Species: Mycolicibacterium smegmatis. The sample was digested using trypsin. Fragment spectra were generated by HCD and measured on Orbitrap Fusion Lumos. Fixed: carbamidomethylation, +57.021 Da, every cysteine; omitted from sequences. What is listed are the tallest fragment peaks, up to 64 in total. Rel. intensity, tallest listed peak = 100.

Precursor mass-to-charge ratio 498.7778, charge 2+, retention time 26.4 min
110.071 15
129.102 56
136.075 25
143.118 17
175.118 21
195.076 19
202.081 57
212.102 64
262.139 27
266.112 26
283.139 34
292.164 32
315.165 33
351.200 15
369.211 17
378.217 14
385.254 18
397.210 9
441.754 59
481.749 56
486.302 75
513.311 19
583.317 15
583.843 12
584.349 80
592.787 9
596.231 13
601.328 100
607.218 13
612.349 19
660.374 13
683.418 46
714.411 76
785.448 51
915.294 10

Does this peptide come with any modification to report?
The answer is no.

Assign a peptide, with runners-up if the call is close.
NPAIDTPLR - 99%

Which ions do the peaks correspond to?
175.118 (y1); 195.076 (b2-NH3); 212.102 (b2); 266.112 (b3-NH3); 283.139 (b3); 292.164 (y5-H2O++); 385.254 (y3); 397.210 (int PAID); 441.754 (y8++); 486.302 (y4); 583.317 (y5-H2O); 601.328 (y5); 714.411 (y6); 785.448 (y7)
Apparently also in the isolation window: SNLVAAGPIR, 2+, precursor 499.29. Ions: 202.081 (b2); 315.165 (b3); 513.311 (y5); 584.349 (y6); 683.418 (y7)